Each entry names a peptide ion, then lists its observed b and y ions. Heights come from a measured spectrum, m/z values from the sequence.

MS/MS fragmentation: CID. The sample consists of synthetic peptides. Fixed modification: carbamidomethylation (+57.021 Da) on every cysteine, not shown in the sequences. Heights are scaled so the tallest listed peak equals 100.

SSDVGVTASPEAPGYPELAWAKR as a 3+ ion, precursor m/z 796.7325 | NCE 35
290.098 3 b3
374.251 2 y3
389.167 5 b4
446.188 4 b5
485.777 3 y8(2+)
545.257 13 b6
644.346 13 y11(2+)
646.304 8 b7
679.864 13 y12(2+)
717.341 13 b8
744.452 3 y6
804.373 1 b9
836.428 64 y15(2+)
871.947 37 y16(2+)
873.494 11 y7
922.471 100 y17(2+)
970.547 7 y8
972.005 11 y18(2+)
1000.515 59 y19(2+)
1050.050 5 y20(2+)
1101.506 2 b12
1107.563 2 y21(2+)
1287.684 4 y11

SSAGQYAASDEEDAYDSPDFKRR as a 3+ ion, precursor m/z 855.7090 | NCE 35
303.130 4 b4
409.735 2 y6(2+)
431.188 4 b5
453.251 14 y7(2+)
510.765 1 y8(2+)
592.296 2 y9(2+)
594.252 5 b6
606.383 3 y4
627.815 12 y10(2+)
665.289 4 b7
685.328 3 y11(2+)
736.326 4 b8
749.850 11 y12(2+)
814.371 14 y13(2+)
818.463 3 y6
823.358 7 b9
871.884 14 y14(2+)
905.495 7 y7
915.400 46 y15(2+)
938.385 2 b10
950.919 67 y16(2+)
986.438 93 y17(2+)
1020.522 2 y8
1067.969 100 y18(2+)
1131.999 13 y19(2+)
1160.509 30 y20(2+)
1196.470 11 b12
1254.623 1 y10
1311.497 2 b13
1660.625 2 b16

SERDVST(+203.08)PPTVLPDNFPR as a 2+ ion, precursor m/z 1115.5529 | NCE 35
373.183 2 b3
419.240 3 y3
488.210 16 b4
533.283 100 y4
587.278 4 b5
626.838 5 y11(2+)
648.310 1 y5
674.310 2 b6
745.363 17 y6
858.447 10 y7
906.437 17 b15(2+)
957.515 5 y8
978.437 8 b7
1007.516 42 y16(2+)
1028.497 4 b17(2+)
1058.563 3 y9
1072.037 3 y17(2+)
1155.616 4 y10
1252.668 51 y11
1372.659 5 b11
1485.743 9 b12
1556.796 3 y12
1643.828 4 y13
1697.823 98 b14
1742.896 17 y14
1811.866 2 b15
1857.923 4 y15
1958.934 4 b16

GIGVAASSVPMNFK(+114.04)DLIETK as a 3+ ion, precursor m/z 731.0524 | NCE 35
228.134 6 b3
248.160 4 y2
327.203 16 b4
359.703 4 y6(2+)
377.203 6 y3
398.240 14 b5
469.277 9 b6
480.772 1 y7(2+)
490.287 5 y4
554.306 7 y8(2+)
556.309 6 b7
603.371 7 y5
611.327 7 y9(2+)
643.341 7 b8
676.848 5 y10(2+)
718.398 9 y6
742.409 5 b9
774.908 17 y12(2+)
794.893 1 b15(2+)
818.424 20 y13(2+)
839.462 2 b10
851.435 2 b16(2+)
861.940 43 y14(2+)
897.459 44 y15(2+)
907.977 2 b17(2+)
932.977 100 y16(2+)
960.536 6 y7
970.503 2 b11
972.498 2 b18(2+)
982.512 6 y17(2+)
1011.022 97 y18(2+)
1023.022 2 b19(2+)
1084.546 1 b12
1107.604 3 y8
1221.647 3 y9
1449.741 11 y11

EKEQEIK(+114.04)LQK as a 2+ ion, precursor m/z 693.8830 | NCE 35
258.145 19 b2
275.171 9 y2
387.187 18 b3
388.255 38 y3
436.764 3 y6(2+)
500.793 3 y7(2+)
515.246 5 b4
556.801 12 b8(2+)
565.314 6 y8(2+)
620.830 15 b9(2+)
629.362 42 y9(2+)
630.393 100 y4
644.289 15 b5
743.477 60 y5
757.373 14 b6
872.520 44 y6
999.511 23 b7
1000.579 51 y7
1112.595 25 b8
1129.621 58 y8
1240.653 23 b9

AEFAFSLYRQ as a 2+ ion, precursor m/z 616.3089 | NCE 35
201.087 8 b2
303.178 31 y2
348.155 21 b3
407.216 2 y6(2+)
419.193 29 b4
466.241 82 y3
516.269 44 y8(2+)
543.274 41 b9(2+)
566.261 46 b5
579.325 35 y4
580.790 15 y9(2+)
653.293 24 b6
666.357 86 y5
766.377 31 b7
813.425 76 y6
884.462 26 y7
929.440 20 b8
1031.531 24 y8
1085.542 100 b9

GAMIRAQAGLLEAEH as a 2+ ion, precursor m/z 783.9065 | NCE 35
285.119 5 y2
356.156 14 y3
484.246 2 y9(2+)
485.199 13 y4
529.292 10 b5
541.811 4 b11(2+)
598.283 19 y5
600.329 4 b6
606.332 8 b12(2+)
641.850 6 b13(2+)
654.357 6 y12(2+)
706.372 4 b14(2+)
711.367 4 y6
719.877 4 y13(2+)
728.387 18 b7
755.396 7 y14(2+)
768.389 11 y7
799.424 14 b8
839.426 12 y8
856.446 8 b9
967.484 3 y9
969.530 34 b10
1038.521 10 y10
1082.614 38 b11
1194.623 5 y11
1211.656 45 b12
1282.694 32 b13
1307.707 1 y12
1411.736 100 b14

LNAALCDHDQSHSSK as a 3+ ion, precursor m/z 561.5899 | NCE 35
228.134 8 b2
299.171 4 b3
370.208 2 b4
463.210 2 y8(2+)
520.723 2 y9(2+)
600.739 11 y10(2+)
657.281 33 y11(2+)
692.799 37 y12(2+)
728.318 100 y13(2+)
785.339 25 y14(2+)

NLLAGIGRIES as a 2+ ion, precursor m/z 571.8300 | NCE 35
228.134 7 b2
235.092 2 y2
341.218 22 b3
348.177 3 y3
398.245 4 b8(2+)
412.255 15 b4
454.787 4 b9(2+)
458.267 6 y9(2+)
469.277 5 b5
504.278 6 y4
519.309 100 b10(2+)
561.299 17 y5
582.361 11 b6
639.382 2 b7
674.383 6 y6
731.405 31 y7
795.484 12 b8
802.442 33 y8
908.568 19 b9
915.526 17 y9
1037.610 2 b10

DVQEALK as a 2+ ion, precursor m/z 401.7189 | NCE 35
147.113 5 y1
215.103 31 b2
260.197 3 y2
294.671 3 y5(2+)
331.234 3 y3
343.161 5 b3
344.205 3 y6(2+)
460.277 14 y4
472.204 2 b4
543.241 3 b5
588.335 100 y5
656.325 9 b6

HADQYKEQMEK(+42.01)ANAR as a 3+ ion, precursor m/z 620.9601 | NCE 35
180.603 2 y3(2+)
209.103 16 b2
246.156 3 y2
301.174 2 y5(2+)
324.130 8 b3
360.199 10 y3
372.177 2 b6(2+)
431.236 31 y4
436.698 8 b7(2+)
452.189 8 b4
495.245 3 y8(2+)
500.728 8 b8(2+)
559.767 1 y9(2+)
566.248 8 b9(2+)
601.342 34 y5
615.252 31 b5
623.814 1 y10(2+)
630.769 3 b10(2+)
705.346 15 y11(2+)
715.822 7 b11(2+)
730.384 42 y6
743.347 11 b6
751.341 6 b12(2+)
769.375 22 y12(2+)
808.362 4 b13(2+)
826.888 100 y13(2+)
843.881 3 b14(2+)
861.425 33 y7
862.407 79 y14(2+)
872.390 3 b7
989.483 17 y8
1000.448 3 b8
1118.526 15 y9
1131.489 1 b9
1246.621 2 y10
1260.531 1 b10

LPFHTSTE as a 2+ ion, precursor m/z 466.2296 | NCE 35
148.060 17 y1
211.144 8 b2
249.108 21 y2
336.140 5 y3
342.179 2 b6(2+)
358.213 3 b3
361.161 4 y6(2+)
392.703 13 b7(2+)
409.688 100 y7(2+)
437.188 7 y4
495.271 12 b4
574.247 5 y5
596.319 10 b5
683.351 14 b6
721.315 24 y6
784.399 26 b7
818.368 33 y7

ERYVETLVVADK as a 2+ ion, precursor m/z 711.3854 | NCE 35
262.140 20 y2
286.151 6 b2
333.177 33 y3
432.245 31 y4
446.232 4 b7(2+)
449.214 2 b3
487.282 6 y9(2+)
495.766 12 b8(2+)
531.314 16 y5
545.301 10 b9(2+)
548.283 6 b4
580.819 14 b10(2+)
638.333 8 b11(2+)
644.398 8 y6
646.864 100 y11(2+)
677.325 16 b5
745.445 12 y7
778.373 4 b6
874.488 10 y8
891.457 29 b7
973.556 8 y9
990.525 65 b8
1089.594 53 b9
1136.620 8 y10
1160.631 31 b10
1275.658 37 b11